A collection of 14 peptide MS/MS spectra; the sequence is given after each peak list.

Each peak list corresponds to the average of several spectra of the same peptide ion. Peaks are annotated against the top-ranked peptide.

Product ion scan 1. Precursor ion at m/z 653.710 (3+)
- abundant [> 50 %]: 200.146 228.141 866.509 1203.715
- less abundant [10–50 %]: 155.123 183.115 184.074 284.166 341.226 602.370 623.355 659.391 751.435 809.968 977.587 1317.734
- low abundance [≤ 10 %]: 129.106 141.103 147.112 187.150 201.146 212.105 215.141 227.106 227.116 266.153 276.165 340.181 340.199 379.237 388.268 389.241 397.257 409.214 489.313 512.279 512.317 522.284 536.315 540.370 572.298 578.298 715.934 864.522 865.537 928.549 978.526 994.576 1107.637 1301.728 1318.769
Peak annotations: 129.106 [y1-H2O] | 147.112 [y1] | 187.150 [internal-TI-CO] | 200.146 [a2] | 201.146 [a2 iso1] | 212.105 [internal-NP] | 215.141 [internal-TI] | 227.106 [internal-PE] | 228.141 [b2] | 276.165 [y2] | 341.226 [b3] | 389.241 [y3] | 489.313 [y8++] | 512.279 [b5-NH3] | 536.315 [y4] | 602.370 [y10++] | 623.355 [y5] | 659.391 [y11++] | 715.934 [y12++] | 751.435 [y6] | 809.968 [y14++] | 864.522 [y7] | 865.537 [y7 iso1] | 866.509 [y15++] | 977.587 [y8] | 1203.715 [y10] | 1317.734 [y11] | 1318.769 [b12-H2O]
Likeliest peptide: NILSTINPELLKSFLEK
Chance of being right: 0.99
Elemental formula: C90H151N21O27
Share of listed intensity explained: 78%

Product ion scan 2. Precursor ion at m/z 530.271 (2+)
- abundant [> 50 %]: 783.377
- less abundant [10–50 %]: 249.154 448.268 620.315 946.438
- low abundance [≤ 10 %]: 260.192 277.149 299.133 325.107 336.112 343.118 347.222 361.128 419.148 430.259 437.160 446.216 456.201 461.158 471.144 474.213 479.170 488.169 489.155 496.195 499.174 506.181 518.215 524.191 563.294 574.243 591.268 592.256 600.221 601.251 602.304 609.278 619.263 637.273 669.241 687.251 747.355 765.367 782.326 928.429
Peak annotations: 249.154 [a2] | 260.192 [y2] | 277.149 [b2] | 336.112 [internal-YGD] | 347.222 [y3] | 361.128 [internal-GDTS] | 430.259 [y4-H2O] | 437.160 [internal-YGDT] | 448.268 [y4] | 499.174 [internal-YYGD] | 563.294 [y5] | 602.304 [y6-H2O] | 620.315 [y6] | 765.367 [y7-H2O] | 782.326 [b7-H2O] | 783.377 [y7] | 928.429 [y8-H2O] | 946.438 [y8]
Likeliest peptide: LYYGDTSLK
Chance of being right: 0.99
Elemental formula: C49H74N10O16
Share of listed intensity explained: 80%

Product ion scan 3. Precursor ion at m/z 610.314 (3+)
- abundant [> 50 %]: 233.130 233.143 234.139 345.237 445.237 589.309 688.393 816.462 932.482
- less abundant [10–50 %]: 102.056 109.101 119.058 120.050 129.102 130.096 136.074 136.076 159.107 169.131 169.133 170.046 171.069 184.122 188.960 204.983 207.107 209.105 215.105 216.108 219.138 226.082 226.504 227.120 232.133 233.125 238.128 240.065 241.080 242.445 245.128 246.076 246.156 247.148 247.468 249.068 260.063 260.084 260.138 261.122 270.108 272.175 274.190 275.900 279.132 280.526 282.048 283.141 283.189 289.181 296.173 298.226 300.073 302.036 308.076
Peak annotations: 102.056 [immonium E] | 120.050 [a1] | 136.076 [immonium Y] | 232.133 [y2] | 233.130 [a2] | 261.122 [b2] | 345.237 [y3] | 589.309 [y5] | 688.393 [y6] | 816.462 [y7]
Likeliest peptide: M(ox)INFYTNLKVDEIGR
Chance of being right: 0.90
Elemental formula: C81H129N21O25S
Share of listed intensity explained: 22%

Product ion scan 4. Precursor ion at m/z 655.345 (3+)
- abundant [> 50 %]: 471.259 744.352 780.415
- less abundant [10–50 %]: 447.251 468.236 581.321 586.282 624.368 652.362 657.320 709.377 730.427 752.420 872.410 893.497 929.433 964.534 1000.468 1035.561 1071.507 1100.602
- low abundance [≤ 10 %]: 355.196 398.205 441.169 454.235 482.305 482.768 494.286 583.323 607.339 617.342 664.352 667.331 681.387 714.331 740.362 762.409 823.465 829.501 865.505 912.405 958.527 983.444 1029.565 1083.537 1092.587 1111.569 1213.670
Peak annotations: 454.235 [y5-NH3] | 468.236 [b5] | 471.259 [y5] | 581.321 [b6] | 586.282 [y6] | 624.368 [a7] | 652.362 [b7] | 657.320 [y7] | 681.387 [a8] | 709.377 [b8] | 740.362 [y17-NH3++] | 744.352 [y8] | 752.420 [a9] | 762.409 [b9-H2O] | 780.415 [b9] | 865.505 [a10] | 872.410 [y9] | 893.497 [b10] | 912.405 [y10-NH3] | 929.433 [y10] | 964.534 [b11] | 983.444 [y11-NH3] | 1000.468 [y11] | 1035.561 [b12] | 1071.507 [y12] | 1092.587 [b13]
Likeliest peptide: PGLEALAGALAAGQSADPGAAR
Chance of being right: 0.99
Elemental formula: C83H138N26O29
Share of listed intensity explained: 82%

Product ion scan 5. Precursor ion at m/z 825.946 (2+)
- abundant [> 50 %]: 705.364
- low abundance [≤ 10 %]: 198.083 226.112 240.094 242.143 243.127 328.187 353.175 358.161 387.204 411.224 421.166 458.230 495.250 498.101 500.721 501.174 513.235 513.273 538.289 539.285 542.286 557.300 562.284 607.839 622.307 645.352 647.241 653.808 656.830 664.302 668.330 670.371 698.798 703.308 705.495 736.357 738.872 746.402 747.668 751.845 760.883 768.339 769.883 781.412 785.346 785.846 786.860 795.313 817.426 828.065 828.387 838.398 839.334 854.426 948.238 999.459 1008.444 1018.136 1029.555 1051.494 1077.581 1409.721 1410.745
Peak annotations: 226.112 [internal-QP] | 242.143 [b2] | 458.230 [y8-NH3++] | 542.286 [y10-NH3++] | 557.300 [y5] | 622.307 [b6] | 656.830 [y12++] | 670.371 [y6] | 705.364 [y13++] | 760.883 [y14-NH3++] | 817.426 [p-NH3++] | 1029.555 [y9] | 1409.721 [y13] | 1410.745 [y13 iso1]
Likeliest peptide: LQPPDAPYVIPLN(deam)GR
Chance of being right: 0.90
Elemental formula: C76H119N19O22
Share of listed intensity explained: 62%

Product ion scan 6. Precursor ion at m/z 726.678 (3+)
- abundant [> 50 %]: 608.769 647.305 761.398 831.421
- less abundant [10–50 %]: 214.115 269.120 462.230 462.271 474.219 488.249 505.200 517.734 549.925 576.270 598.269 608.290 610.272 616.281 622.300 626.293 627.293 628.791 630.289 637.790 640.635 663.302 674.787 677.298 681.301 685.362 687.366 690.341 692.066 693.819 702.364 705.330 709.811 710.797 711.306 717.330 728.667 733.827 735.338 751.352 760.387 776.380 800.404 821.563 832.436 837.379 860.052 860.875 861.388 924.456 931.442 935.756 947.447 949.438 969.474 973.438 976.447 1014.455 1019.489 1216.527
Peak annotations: 474.219 [b8++] | 576.270 [y5] | 608.769 [b11++] | 616.281 [y12++] | 630.289 [b5] | 647.305 [y6] | 705.330 [p-CH4SO+++] | 709.811 [b13++] | 760.387 [y7] | 800.404 [b7] | 831.421 [y8] | 832.436 [y8 iso1] | 947.447 [b8] | 1019.489 [y10] | 1216.527 [b11]
Likeliest peptide: LMFHTAVM(ox)PDGMALAYAVSH
Chance of being right: 0.85
Elemental formula: C97H148N24O27S3
Share of listed intensity explained: 38%

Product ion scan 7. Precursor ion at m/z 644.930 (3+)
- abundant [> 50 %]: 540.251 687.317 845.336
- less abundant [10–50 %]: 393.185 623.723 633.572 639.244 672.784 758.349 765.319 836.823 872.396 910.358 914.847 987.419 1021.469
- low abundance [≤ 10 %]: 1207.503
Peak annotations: 393.185 [y3] | 540.251 [y4] | 623.723 [b12++] | 639.244 [p-NH3+++] | 672.784 [y11++] | 687.317 [y5] | 758.349 [y6] | 765.319 [y14++] | 836.823 [y15-NH3++] | 845.336 [y15++] | 872.396 [y7] | 987.419 [y8] | 1207.503 [y10]
Likeliest peptide: NEC(cam)GGAHGYDNAFFSMR
Chance of being right: 0.99
Elemental formula: C81H113N25O27S2
Share of listed intensity explained: 80%

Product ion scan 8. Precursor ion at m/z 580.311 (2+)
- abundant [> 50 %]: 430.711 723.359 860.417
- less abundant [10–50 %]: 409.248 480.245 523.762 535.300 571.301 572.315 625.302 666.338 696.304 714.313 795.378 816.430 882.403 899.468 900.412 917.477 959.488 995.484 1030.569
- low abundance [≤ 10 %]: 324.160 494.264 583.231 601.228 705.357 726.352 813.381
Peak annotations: 324.160 [internal-SVH] | 430.711 [y8++] | 480.245 [y9++] | 494.264 [b5] | 523.762 [y10++] | 535.300 [y5] | 571.301 [p-H2O++] | 625.302 [b6] | 666.338 [y6] | 705.357 [y7-H2O] | 723.359 [y7] | 726.352 [b7] | 795.378 [b8-H2O] | 813.381 [b8] | 860.417 [y8] | 882.403 [b9-H2O] | 900.412 [b9] | 959.488 [y9] | 995.484 [b10-H2O]
Likeliest peptide: LSVHGMTSSLK
Chance of being right: 0.99
Elemental formula: C49H86N14O16S
Share of listed intensity explained: 77%

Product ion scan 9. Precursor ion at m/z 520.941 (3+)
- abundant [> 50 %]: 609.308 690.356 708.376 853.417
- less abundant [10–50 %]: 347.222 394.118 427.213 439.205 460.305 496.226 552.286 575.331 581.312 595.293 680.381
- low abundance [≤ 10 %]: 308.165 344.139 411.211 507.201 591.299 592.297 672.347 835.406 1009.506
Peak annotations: 308.165 [b3] | 344.139 [internal-DDI] | 347.222 [y3] | 394.118 [internal-YDD] | 411.211 [a4] | 427.213 [y7++] | 439.205 [b4] | 460.305 [y4] | 507.201 [internal-YDDI] | 552.286 [b5] | 575.331 [y5] | 581.312 [a6] | 591.299 [b6-H2O] | 609.308 [b6] | 672.347 [y6-H2O] | 680.381 [a7] | 690.356 [y6] | 708.376 [b7] | 835.406 [y7-H2O] | 853.417 [y7] | 1009.506 [y9]
Likeliest peptide: LHGMLGVYDDILSK
Chance of being right: 0.99
Elemental formula: C70H113N17O21S
Share of listed intensity explained: 95%

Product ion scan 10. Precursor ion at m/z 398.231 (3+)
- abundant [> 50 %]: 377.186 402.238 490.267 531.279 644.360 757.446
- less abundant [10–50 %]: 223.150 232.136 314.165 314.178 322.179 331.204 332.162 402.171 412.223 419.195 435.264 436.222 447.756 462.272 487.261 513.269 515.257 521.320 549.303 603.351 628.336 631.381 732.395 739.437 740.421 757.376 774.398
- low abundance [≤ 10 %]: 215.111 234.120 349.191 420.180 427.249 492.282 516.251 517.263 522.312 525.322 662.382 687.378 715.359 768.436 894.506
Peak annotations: 215.111 [y2-NH3] | 232.136 [y2] | 314.165 [internal-LEA] | 314.178 [y3-NH3] | 322.179 [internal-ALH] | 331.204 [y3] | 402.238 [y4] | 419.195 [b4-NH3] | 427.249 [internal-LLEA] | 435.264 [internal-ALHL] | 436.222 [b4] | 447.756 [y8++] | 513.269 [y5-H2O] | 531.279 [y5] | 549.303 [b5] | 644.360 [y6] | 662.382 [b6] | 739.437 [y7-H2O] | 740.421 [y7-NH3] | 757.446 [y7] | 774.398 [b7-NH3] | 894.506 [y8]
Likeliest peptide: NALHLLEAVGR
Chance of being right: 0.99
Elemental formula: C52H89N17O15
Share of listed intensity explained: 60%

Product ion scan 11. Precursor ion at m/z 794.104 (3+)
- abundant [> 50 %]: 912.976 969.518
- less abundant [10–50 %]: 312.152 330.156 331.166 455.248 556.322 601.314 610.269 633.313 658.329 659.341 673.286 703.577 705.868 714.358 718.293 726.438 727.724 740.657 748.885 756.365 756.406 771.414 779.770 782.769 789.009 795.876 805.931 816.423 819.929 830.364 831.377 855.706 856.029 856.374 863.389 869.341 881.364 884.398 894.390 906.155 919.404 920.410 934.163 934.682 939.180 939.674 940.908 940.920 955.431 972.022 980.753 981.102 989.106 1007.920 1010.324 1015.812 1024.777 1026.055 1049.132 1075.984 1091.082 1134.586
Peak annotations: 312.152 [b3-H2O] | 330.156 [b3] | 556.322 [b5] | 601.314 [y5] | 658.329 [y6] | 714.358 [y13++] | 726.438 [b7] | 756.406 [y21+++] | 771.414 [y7] | 912.976 [y17++] | 969.518 [y18++] | 1026.055 [y19++]
Likeliest peptide: LSELLGIQVQKADDVIGPEVEK
Chance of being right: 0.90
Elemental formula: C105H178N26O36
Share of listed intensity explained: 28%

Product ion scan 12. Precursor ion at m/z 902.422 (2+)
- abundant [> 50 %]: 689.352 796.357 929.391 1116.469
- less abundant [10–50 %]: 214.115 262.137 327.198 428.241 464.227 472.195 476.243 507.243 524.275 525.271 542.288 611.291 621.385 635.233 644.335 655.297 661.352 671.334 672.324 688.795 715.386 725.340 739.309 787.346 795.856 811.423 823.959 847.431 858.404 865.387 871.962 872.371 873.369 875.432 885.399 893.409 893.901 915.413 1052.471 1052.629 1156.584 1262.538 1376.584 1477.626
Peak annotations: 214.115 [b2] | 262.137 [y2] | 327.198 [b3] | 428.241 [b4] | 464.227 [y4] | 476.243 [internal-LTNF] | 524.275 [b5-H2O] | 542.288 [b5] | 611.291 [y5] | 661.352 [a6] | 671.334 [b6-H2O] | 672.324 [b6-NH3] | 688.795 [y11++] | 689.352 [b6] | 725.340 [y6] | 739.309 [y12++] | 787.346 [y13-NH3++] | 795.856 [y13++] | 796.357 [y13++ iso1] | 847.431 [a7] | 858.404 [b7-NH3] | 865.387 [y8-CH4SO] | 872.371 [y7] | 873.369 [y7 iso1] | 875.432 [b7] | 893.409 [p-H2O++] | 893.901 [p-NH3++] | 915.413 [b8-NH3] | 929.391 [y8] | 1262.538 [y10] | 1376.584 [y11] | 1477.626 [y12]
Likeliest peptide: NVLTNFWGM(ox)NFTTDK
Chance of being right: 0.99
Elemental formula: C81H118N20O25S
Share of listed intensity explained: 71%

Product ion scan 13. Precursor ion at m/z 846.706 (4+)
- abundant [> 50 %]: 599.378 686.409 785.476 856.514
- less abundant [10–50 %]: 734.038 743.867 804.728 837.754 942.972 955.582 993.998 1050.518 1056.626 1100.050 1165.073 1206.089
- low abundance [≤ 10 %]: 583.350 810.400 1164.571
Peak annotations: 583.350 [b5] | 599.378 [y5] | 686.409 [y6] | 743.867 [b14++] | 785.476 [y7] | 856.514 [y8] | 942.972 [b18++] | 955.582 [y9] | 1050.518 [b20++] | 1056.626 [y10] | 1100.050 [b21++] | 1164.571 [b22++] | 1165.073 [b22++ iso1] | 1206.089 [b23-H2O++]
Likeliest peptide: LKPPFPANAGLYGC(cam)PTTVTNVETVAVSPTILR
Chance of being right: 0.90
Elemental formula: C153H247N39O45S
Share of listed intensity explained: 89%

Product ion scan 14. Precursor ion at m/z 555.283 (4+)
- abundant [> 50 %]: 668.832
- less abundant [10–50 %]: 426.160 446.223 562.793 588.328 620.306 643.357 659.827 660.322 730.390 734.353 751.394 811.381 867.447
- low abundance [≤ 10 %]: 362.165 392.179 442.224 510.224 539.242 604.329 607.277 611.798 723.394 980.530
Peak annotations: 362.165 [internal-VFD] | 426.160 [internal-FDY] | 446.223 [y12+++] | 562.793 [y10++] | 588.328 [b5] | 607.277 [internal-PN(deam)GSLH] | 611.798 [y11-NH3++] | 620.306 [y11++] | 643.357 [y5] | 659.827 [y12-H2O++] | 660.322 [y12-NH3++] | 668.832 [y12++] | 723.394 [a6] | 730.390 [y6] | 734.353 [y13++] | 751.394 [b6] | 867.447 [y7] | 980.530 [y8]
Likeliest peptide: LLVFDYMPN(deam)GSLHSFLHAR
Chance of being right: 0.99
Elemental formula: C103H152N26O27S
Share of listed intensity explained: 88%

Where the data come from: Sample organism: Zea mays. These are CID spectra.